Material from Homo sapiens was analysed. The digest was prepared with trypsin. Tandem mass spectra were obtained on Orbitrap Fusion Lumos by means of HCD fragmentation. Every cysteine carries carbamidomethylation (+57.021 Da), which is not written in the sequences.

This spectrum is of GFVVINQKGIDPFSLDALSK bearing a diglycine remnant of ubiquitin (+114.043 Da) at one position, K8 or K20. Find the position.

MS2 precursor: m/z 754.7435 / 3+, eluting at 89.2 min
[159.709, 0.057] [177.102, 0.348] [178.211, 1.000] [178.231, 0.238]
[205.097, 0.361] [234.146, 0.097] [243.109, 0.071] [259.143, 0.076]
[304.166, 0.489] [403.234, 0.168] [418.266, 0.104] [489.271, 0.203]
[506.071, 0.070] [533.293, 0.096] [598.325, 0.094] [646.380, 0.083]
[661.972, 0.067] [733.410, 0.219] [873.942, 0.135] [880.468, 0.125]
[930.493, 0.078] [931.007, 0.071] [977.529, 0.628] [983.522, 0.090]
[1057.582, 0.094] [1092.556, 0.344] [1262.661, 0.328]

The signal assigned to y9 at 977.529, y10 at 1092.556 and y12 at 1262.661 is compatible with K8 and not with K20. The position is K8, as in GFVVINQK[GG]GIDPFSLDALSK.

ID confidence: 99%
Peak labels: 977.53 (y9); 304.17 (b3); 205.10 (b2); 177.10 (a2); 1092.56 (y10); 1262.66 (y12); 733.41 (y7); 489.27 (y9++); 403.23 (b4); 880.47 (y8); 418.27 (y4); 234.15 (y2); 533.29 (y5); 1057.58 (b9); 983.52 (b8-NH3); 646.38 (y6); 930.49 (y16++); 243.11 (internal NQ)